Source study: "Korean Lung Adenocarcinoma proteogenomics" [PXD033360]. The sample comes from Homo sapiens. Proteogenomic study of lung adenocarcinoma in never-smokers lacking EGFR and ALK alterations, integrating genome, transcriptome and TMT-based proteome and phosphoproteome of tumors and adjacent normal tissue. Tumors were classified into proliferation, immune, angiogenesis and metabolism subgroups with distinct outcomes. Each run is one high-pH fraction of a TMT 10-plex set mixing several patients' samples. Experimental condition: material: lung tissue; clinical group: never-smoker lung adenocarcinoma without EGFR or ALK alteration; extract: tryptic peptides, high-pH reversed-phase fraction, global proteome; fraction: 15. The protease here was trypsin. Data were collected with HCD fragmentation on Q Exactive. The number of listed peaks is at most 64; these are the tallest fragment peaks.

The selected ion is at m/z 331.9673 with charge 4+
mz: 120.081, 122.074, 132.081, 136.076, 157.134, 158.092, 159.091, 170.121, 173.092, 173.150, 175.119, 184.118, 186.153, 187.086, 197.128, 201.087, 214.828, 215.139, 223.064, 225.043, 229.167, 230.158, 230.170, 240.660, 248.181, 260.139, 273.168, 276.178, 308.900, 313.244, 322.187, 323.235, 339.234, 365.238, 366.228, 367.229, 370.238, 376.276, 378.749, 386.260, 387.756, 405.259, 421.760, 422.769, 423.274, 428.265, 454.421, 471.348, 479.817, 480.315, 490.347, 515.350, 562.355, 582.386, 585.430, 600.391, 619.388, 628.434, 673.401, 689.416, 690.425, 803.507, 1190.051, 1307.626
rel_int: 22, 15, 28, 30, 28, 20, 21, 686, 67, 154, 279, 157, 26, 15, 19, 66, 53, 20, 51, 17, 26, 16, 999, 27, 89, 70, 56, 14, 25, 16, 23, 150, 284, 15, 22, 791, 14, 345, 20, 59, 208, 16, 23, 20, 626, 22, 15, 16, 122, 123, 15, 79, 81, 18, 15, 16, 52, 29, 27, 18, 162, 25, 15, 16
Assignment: (+229.16)-HLAEIK(+229.16)R
Estimated confidence: high, 99%
Alternative assignments: none
Monoisotopic mass: 1323.8392 Da | Precursor mass error: +0.6 ppm | Bonds covered: 5 of 6 | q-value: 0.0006 | Observed mass: 1323.840 Da | Order not shown by the fragments: I5-K6
Annotation:
175.119	y1
323.235	y3 2+
387.756	y4 2+
423.274	y5 2+
479.817	y6 2+
367.229	b1
184.118	b1 2+
480.315	b2
240.660	b2 2+
276.178	b3 2+
158.092	y1-NH3
515.350	y2-NH3
628.434	y3-NH3
378.749	y4-H2O 2+
339.234	a1
173.092	internal-AE-CO
201.087	internal-AE
471.348	internal-IK(+229.16)
582.386	internal-EIK(+229.16)-H2O
600.391	internal-EIK(+229.16)
230.170	intact tag